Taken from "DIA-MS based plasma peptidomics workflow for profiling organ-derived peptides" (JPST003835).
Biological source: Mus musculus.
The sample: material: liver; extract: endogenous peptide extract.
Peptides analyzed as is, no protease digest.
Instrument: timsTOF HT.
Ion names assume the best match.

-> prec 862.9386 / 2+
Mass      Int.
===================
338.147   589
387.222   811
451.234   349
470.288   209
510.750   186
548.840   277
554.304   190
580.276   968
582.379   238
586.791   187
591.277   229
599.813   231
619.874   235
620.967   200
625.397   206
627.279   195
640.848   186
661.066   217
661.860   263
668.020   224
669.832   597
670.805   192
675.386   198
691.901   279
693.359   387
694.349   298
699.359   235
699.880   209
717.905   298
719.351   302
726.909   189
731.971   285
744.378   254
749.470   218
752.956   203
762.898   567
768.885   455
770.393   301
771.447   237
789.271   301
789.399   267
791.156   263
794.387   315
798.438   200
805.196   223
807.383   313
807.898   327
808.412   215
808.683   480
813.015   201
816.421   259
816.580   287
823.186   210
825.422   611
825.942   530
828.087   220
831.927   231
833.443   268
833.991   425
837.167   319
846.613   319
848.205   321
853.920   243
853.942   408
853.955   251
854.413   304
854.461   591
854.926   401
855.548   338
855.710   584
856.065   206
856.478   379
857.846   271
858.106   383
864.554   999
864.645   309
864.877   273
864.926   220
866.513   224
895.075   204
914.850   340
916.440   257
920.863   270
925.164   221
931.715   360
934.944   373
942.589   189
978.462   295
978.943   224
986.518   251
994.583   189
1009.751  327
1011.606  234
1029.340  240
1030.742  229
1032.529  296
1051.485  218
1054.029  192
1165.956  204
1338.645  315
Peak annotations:
  338.147 b3
  387.222 y4
  451.234 b4
  580.276 b5
  669.832 b12²⁺
  693.359 b6
  762.898 y14²⁺
  768.885 b14²⁺
  789.399 b7-H2O
  816.421 b15-H2O²⁺
  825.422 b15²⁺
  853.920 parent-H2O²⁺
  854.413 parent-NH3²⁺
  978.462 b9
  1032.529 y10
  1338.645 b12
Match: [+42.0106]-ASHLELNNGTKMPTLG
Confidence: 0.99
Modified residues: acetylation on the N-terminus; Mass error: +3.7 ppm; Explained intensity: 24%; Backbone bonds with an ion: 9 of 15; Taxon: Mus musculus; Observed mass: 1723.863 Da